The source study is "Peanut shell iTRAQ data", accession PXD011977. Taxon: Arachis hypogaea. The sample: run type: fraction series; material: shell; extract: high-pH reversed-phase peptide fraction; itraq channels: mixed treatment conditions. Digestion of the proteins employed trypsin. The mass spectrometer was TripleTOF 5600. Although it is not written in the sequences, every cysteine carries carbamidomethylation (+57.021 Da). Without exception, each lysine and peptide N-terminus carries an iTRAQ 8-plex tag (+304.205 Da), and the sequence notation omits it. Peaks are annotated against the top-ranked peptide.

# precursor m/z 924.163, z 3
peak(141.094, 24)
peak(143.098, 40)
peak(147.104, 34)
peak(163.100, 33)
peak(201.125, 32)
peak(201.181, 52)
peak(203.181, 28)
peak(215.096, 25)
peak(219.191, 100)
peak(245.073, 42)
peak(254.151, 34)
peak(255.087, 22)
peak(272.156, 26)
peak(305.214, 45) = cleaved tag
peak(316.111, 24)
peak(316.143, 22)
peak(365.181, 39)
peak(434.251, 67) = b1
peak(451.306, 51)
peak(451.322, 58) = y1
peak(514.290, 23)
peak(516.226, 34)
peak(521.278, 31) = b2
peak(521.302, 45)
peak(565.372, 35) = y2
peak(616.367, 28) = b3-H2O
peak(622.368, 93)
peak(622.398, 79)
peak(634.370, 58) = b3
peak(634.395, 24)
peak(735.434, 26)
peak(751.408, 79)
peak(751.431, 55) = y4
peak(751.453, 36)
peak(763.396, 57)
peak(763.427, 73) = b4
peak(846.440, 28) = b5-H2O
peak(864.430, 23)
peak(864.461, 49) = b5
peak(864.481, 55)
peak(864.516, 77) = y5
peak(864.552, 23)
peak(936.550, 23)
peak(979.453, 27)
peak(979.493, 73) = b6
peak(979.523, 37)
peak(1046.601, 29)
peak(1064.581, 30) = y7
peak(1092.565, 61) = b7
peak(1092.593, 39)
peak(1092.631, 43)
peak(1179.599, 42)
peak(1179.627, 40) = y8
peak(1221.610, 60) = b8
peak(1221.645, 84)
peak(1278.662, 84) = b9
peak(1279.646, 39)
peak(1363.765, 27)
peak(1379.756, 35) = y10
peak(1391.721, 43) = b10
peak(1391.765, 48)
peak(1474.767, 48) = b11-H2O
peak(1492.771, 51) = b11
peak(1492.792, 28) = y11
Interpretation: ESLETN[Deamidated]LEGLTVDEAIEGNK
Assignment confidence: 0.70
Not ruled out: ESLETN[Deamidated]LEGLTVDEALEGNK - 0.30